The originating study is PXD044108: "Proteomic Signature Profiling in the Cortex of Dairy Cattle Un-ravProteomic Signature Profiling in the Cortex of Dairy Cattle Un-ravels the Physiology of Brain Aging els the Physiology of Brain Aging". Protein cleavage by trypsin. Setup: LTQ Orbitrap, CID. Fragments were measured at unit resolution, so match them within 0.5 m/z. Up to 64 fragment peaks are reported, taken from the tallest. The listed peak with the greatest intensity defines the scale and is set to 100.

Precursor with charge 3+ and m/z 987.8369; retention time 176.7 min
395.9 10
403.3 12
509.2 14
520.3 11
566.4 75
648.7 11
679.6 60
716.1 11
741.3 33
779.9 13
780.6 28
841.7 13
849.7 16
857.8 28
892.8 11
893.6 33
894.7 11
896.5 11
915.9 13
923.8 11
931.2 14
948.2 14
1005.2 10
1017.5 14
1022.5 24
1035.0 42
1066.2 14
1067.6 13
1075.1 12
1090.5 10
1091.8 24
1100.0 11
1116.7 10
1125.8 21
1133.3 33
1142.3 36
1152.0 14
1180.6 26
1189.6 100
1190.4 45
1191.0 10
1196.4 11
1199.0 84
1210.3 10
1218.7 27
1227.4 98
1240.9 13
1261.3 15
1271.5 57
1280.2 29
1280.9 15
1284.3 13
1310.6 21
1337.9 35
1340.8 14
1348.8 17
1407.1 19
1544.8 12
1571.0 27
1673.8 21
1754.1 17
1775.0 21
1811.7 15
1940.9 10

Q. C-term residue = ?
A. R (arginine).

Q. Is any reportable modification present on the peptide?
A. No.

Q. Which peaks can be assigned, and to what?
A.
403.3: y3
566.4: y4
679.6: y5
780.6: y6
893.6: y7
1022.5: y8
948.2: y15^2
1227.4: y20^2
509.2: b4
849.7: b7
1067.6: b9
1310.6: b11
1571.0: b13
1035.0: b17^2
1091.8: b18^2
1142.3: b19^2
1199.0: b20^2
1280.2: b21^2
1133.3: b19-H2O^2
1189.6: b20-H2O^2
1271.5: b21-H2O^2
894.7: y7 iso1

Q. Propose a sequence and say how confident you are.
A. FTFIPDQAFDQLFQLQEITLYNNR
Conf.: firm

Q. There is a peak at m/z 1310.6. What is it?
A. m/z: 1310.6 | Ion: b11 | Description: the first 11 residues (FTFIPDQAFDQ), charge 1+

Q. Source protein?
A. Oligodendrocyte-myelin glycoprotein (OMG, F6Q889), residues 206 to 229 (other genes whose proteins hold it: 1).

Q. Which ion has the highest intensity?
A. The peak at m/z 1189.6 is b20-H2O^2: the first 20 residues (FTFIPDQAFDQLFQLQEITL), charge 2+ after loss of water.